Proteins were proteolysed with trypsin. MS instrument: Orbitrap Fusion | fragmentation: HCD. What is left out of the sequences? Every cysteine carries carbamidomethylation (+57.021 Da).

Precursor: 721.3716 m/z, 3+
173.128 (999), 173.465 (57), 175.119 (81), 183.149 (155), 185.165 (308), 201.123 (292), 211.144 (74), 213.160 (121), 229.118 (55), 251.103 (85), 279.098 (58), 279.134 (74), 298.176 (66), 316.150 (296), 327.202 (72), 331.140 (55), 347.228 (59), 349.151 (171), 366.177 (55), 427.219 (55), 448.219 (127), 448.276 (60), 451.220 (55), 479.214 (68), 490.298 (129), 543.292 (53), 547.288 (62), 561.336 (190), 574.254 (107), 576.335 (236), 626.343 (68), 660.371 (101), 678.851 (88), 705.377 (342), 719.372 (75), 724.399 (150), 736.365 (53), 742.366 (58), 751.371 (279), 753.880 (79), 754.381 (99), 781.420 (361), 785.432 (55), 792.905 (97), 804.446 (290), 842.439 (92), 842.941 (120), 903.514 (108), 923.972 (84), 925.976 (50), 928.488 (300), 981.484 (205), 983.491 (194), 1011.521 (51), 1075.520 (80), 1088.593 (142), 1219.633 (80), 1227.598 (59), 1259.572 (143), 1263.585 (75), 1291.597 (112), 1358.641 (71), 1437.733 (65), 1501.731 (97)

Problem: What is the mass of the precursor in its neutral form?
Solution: Using (m/z − 1.00728) × 3, the mass is 2161.093 Da.

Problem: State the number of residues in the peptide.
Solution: Peptide length = 20 residues.

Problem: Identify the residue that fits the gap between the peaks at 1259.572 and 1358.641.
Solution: A difference of 99.069 is observed; it matches valine (V), residue mass 99.068.

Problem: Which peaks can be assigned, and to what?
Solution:
- y3, 347.228
- y4, 448.276
- y6, 576.335
- y7, 705.377
- y8, 804.446
- y9, 903.514
- y11, 1088.593
- y12, 1219.633
- y13^2, 678.851
- y14^2, 736.365
- y15^2, 792.905
- y16^2, 842.439
- y17^2, 923.972
- y18^2, 981.484
- b2, 201.123
- b3, 316.150
- b4, 479.214
- b11, 1259.572
- b12, 1358.641
- a2, 173.128
- a4, 451.220
- int(VL-CO), 185.165
- int(VL), 213.160
- int(LD), 229.118
- int(DY-CO), 251.103
- int(DY), 279.098
- int(QVV), 327.202
- int(LDH), 366.177
- y16^2 isotope, 842.941

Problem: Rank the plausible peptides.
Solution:
1. SLDYVLDHMGQVVEGATTVK 90%

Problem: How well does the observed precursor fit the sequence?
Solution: Taking 721.3648 as the calculated m/z, the error equals +9.5 ppm.

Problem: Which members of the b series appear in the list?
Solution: b2, b3, b4, b11 and b12.

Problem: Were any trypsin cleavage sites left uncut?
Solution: There are none.